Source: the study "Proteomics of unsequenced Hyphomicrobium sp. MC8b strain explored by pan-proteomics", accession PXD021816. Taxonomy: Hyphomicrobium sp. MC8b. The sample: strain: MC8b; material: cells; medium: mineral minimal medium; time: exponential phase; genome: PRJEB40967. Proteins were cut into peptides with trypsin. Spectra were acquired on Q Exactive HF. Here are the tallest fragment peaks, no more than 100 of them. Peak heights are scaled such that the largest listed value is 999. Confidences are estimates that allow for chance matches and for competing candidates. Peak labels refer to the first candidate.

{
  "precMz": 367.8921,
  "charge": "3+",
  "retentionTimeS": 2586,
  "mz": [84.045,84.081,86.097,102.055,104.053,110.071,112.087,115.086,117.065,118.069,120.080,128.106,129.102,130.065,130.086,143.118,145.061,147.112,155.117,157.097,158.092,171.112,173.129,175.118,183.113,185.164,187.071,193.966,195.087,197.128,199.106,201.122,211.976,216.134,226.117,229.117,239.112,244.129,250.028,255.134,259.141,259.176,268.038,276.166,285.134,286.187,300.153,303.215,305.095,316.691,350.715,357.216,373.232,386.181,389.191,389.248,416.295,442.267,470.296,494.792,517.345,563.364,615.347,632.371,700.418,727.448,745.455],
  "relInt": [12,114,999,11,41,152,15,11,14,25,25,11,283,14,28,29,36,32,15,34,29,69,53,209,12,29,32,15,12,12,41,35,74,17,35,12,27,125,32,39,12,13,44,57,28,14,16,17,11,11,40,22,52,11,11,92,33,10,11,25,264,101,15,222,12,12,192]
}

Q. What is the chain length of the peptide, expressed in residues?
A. A total of 10 residues.

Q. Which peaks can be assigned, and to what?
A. 175.118 y1 +R; 276.166 y2 +T; 389.248 y3 +L; 517.345 y4 +K; 259.176 y4^2; 632.371 y5 +D; 316.691 y5^2; 745.455 y6 +L; 373.232 y6^2; 494.792 y9^2 +SGV; 201.122 b2 +LS; 357.216 b4 +GV; 470.296 b5 +L; 158.092 y1-17; 259.141 y2-17; 615.347 y5-17; 727.448 y6-18; 442.267 y8-18^2; 183.113 b2-18; 173.129 a2; 117.065 internal SG-28; 129.102 internal GV-28; 145.061 internal SG; 157.097 internal GV; 216.134 internal DK-28; 229.117 internal LD; 244.129 internal DK; 84.081 immonium K-17; 86.097 immonium L/I; 112.087 immonium R-17

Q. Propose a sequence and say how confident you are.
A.
- LSGVLDKLTR (secure)

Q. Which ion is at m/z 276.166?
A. The peak at m/z 276.166 belongs to y2, i.e. the last 2 residues (TR), charge 1+.

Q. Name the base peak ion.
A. The peak at m/z 86.097 belongs to immonium L/I, i.e. the immonium ion of leucine or isoleucine.

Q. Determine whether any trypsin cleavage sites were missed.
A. Total missed: 1 (after K7).